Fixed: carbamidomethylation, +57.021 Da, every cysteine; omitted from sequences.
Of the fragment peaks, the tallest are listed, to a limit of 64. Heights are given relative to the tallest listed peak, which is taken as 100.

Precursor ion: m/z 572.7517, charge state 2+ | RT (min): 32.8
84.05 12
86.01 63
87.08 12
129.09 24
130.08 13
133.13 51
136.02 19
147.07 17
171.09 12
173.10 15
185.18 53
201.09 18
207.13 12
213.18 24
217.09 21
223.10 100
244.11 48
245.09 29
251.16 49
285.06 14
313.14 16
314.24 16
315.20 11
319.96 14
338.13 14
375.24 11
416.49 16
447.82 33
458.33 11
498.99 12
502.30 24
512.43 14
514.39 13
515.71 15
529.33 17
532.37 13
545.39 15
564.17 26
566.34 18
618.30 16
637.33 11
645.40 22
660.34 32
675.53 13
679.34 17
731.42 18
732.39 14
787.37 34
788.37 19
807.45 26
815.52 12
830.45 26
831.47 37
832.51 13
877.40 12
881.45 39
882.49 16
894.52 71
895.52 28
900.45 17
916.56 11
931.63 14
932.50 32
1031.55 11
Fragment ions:
86.01  immonium L/I
133.13  y1
881.45  b8
787.37  y7
217.09  a2
788.37  y7 iso1
566.34  b5
679.34  b6
900.45  y8
882.49  b8 iso1
Candidate: DEIAHISDMN
How sure: high
Precursor mass error: +1.9 ppm; Matched intensity: 20%; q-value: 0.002; From protein: Inhibitor of nuclear factor kappa-B kinase-interacting protein (IKBIP, Q70UQ0); Position in protein: 341-350; Taxon: Homo sapiens; Precursor neutral mass: 1143.489 Da

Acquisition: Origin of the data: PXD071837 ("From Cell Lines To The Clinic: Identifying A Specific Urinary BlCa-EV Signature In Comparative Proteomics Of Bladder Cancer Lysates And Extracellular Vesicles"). organism=Homo sapiens. The sample was digested using trypsin. The mass spectrometer used was Orbitrap Eclipse, with HCD as the fragmentation method. The fragment scans are low resolution (about ±0.5 m/z).